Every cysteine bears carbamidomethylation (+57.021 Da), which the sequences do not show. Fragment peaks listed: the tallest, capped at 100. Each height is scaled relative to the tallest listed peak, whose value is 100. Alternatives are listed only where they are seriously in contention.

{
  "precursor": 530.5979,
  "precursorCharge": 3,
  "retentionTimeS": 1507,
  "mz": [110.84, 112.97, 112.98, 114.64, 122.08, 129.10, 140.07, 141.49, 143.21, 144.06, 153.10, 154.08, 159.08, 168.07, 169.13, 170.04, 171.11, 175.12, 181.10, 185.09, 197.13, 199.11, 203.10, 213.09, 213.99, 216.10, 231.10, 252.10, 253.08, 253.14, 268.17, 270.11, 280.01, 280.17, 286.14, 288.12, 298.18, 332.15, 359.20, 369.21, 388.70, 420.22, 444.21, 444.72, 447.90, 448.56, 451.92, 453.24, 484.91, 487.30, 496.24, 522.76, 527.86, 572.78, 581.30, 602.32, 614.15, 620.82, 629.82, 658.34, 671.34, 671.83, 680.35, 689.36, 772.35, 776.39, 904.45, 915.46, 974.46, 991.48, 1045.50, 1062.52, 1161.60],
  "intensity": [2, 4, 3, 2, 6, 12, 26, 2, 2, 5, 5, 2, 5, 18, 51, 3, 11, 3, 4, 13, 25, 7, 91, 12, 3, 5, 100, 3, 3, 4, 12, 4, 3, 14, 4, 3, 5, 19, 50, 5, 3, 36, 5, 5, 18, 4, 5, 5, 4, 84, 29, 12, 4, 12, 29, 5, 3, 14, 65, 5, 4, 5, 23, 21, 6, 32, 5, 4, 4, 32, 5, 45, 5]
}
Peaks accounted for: y1 (175.12) | y3 (359.20) | y4 (487.30) | y5 (602.32) | y6 (689.36) | y7 (776.39) | y7(2+) (388.70) | y8 (904.45) | y9 (991.48) | y9(2+) (496.24) | y10 (1062.52) | y11(2+) (581.30) | y12(2+) (629.82) | y12(3+) (420.22) | y13(2+) (680.35) | b2 (231.10) | b3 (332.15) | y8-NH3(2+) (444.21) | y9-NH3 (974.46) | y10-H2O(2+) (522.76) | y11-NH3(2+) (572.78) | y12-H2O(2+) (620.82) | y13-NH3(2+) (671.83) | b2-H2O (213.09) | a2 (203.10) | internal-AS (159.08) | internal-PV-CO (169.13) | internal-VA (171.11) | internal-TP-H2O (181.10) | internal-PS (185.09) | internal-PV (197.13) | internal-TP (199.11) | internal-SQ (216.10) | internal-PVA (268.17) | internal-TPV-H2O (280.17) | internal-TPV (298.18) | internal-TPVA (369.21) | y8-NH3(2+) M+1 (444.72)
Candidates, best first:
#1 TETPVASQSSDKPSR | 99%
Mods: none
Chemical formula: C64H108N20O27
Calculated monoisotopic mass: 1588.7693 Da
Precursor mass error: +1.6 ppm
Explained intensity: 83%
Cleavages seen: 12 of 14
Protein's organism: Homo sapiens

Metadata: The specimen is from Homo sapiens. Fragmentation mode: HCD.